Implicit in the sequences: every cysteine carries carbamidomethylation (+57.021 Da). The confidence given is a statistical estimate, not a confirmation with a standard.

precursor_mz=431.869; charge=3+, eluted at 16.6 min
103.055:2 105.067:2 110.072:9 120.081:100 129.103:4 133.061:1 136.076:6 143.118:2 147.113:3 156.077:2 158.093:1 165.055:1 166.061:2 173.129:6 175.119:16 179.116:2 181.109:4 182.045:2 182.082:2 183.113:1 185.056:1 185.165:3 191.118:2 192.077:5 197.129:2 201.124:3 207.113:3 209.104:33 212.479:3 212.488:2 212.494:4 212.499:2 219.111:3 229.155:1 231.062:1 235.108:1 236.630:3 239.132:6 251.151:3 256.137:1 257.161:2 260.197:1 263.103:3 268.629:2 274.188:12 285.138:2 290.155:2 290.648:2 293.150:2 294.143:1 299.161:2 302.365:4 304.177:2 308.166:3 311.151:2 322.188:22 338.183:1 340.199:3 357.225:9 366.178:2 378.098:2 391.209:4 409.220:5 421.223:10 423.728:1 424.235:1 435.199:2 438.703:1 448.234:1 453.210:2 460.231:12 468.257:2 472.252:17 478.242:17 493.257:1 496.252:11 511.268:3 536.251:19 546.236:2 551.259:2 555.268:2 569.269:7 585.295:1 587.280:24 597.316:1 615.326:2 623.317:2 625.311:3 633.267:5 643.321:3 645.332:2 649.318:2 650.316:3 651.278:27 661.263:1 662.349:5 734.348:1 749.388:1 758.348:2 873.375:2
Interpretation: AHLSSFDDM[+15.9949]VR
Confidence: near certain
Modifications: oxidation on M9 | Share of listed intensity explained: 73% | Protein: NADH-quinone oxidoreductase subunit D (nuoD, Q5ZRU1) | Protein positions: 384-394 | Observed mass: 1292.585 Da | Order not shown by the fragments: A1-H2
Fragment matches: Imm-H = 110.072, Imm-F = 120.081, y1-NH3 = 158.093, internal LS-CO = 173.129, y1 = 175.119, a2 = 181.109, internal LS-H2O = 183.113, internal LS = 201.124, internal SF-CO = 207.113, b2 = 209.104, internal DD = 231.062, internal SF = 235.108, y4-CH4SO++ = 236.630, internal HL = 251.151, y2-NH3 = 257.161, internal FD = 263.103, y4++ = 268.629, y2 = 274.188, b3-H2O = 304.177, b3 = 322.188, internal HLS = 338.183, y3-CH4SO = 357.225, internal DDM[+15.9949] = 378.098, b4-H2O = 391.209, b4 = 409.220, y3 = 421.223, a5 = 468.257, y4-CH4SO = 472.252, b5-H2O = 478.242, b5 = 496.252, y4 = 536.251, y5-CH4SO = 587.280, a6 = 615.326, b6-H2O = 625.311, y5-H2O = 633.267, b6 = 643.321, y5 = 651.278, y6-CH4SO = 734.348, b7 = 758.348, b8 = 873.375

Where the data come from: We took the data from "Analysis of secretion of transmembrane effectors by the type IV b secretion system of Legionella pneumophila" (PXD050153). The analysed material came from Legionella pneumophila. The study asks how transmembrane-domain effectors of Legionella pneumophila are secreted by the type IVb (Dot/Icm) secretion system. Bacterial crude membranes were separated on a sucrose density gradient into 12 fractions, and fractions were analysed by in-gel digestion and LC-MS/MS to profile effector localisation. Some inner membrane samples were urea-extracted before analysis. Digested with trypsin. Setup: Q Exactive, HCD.